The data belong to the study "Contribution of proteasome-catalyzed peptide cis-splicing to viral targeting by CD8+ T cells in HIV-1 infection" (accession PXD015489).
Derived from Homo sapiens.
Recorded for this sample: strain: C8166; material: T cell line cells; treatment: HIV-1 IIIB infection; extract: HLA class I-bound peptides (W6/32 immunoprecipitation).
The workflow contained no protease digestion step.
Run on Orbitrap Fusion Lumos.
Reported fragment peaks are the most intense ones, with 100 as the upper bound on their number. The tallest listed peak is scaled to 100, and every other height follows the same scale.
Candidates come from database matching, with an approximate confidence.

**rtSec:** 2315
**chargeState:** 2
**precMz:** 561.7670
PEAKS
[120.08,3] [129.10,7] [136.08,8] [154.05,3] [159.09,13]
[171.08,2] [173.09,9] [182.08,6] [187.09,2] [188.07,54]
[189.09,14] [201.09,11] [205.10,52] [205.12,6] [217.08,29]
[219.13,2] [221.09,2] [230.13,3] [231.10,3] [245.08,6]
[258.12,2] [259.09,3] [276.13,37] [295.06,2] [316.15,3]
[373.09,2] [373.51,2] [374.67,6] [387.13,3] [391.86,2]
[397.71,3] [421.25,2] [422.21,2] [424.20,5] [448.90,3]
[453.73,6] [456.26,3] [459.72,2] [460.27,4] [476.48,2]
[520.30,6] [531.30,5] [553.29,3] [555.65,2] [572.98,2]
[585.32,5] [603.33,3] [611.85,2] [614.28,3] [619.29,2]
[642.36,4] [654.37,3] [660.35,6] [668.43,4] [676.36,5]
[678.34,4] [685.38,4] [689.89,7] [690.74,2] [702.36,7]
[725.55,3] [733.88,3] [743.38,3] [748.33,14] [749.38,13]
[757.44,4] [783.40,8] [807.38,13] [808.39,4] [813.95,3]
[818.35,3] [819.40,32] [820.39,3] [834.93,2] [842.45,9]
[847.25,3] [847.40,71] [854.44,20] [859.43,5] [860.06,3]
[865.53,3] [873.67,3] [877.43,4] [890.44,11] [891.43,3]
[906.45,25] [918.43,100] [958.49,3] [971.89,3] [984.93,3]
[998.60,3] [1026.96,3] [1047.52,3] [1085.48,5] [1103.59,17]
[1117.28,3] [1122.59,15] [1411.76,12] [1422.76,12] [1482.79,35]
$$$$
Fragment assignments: {"205.10": "y_1", "276.13": "y_2", "660.35": "y_5", "807.38": "y_6", "906.45": "y_7", "453.73": "y_7++", "217.08": "b_2", "316.15": "b_3", "619.29": "b_5", "748.33": "b_6", "374.67": "b_6++", "847.40": "b_7", "424.20": "b_7++", "918.43": "b_8", "459.72": "b_8++", "187.09": "y_1-H2O", "258.12": "y_2-H2O", "743.38": "y_6-CH4SO", "842.45": "y_7-CH4SO", "783.40": "b_7-CH4SO", "854.44": "b_8-CH4SO", "189.09": "a_2", "819.40": "a_7", "890.44": "a_8", "159.09": "immonium W"}
Proposed peptide: SEVM(ox)REVAW
Chance of being right: 99%
Calculated mass: 1121.5175 Da
Precursor error: +1.7 ppm
Cleavages seen: 7 of 8
Organism: Homo sapiens
Precursor neutral mass: 1121.519 Da
Stretches of unproven order: S1-E2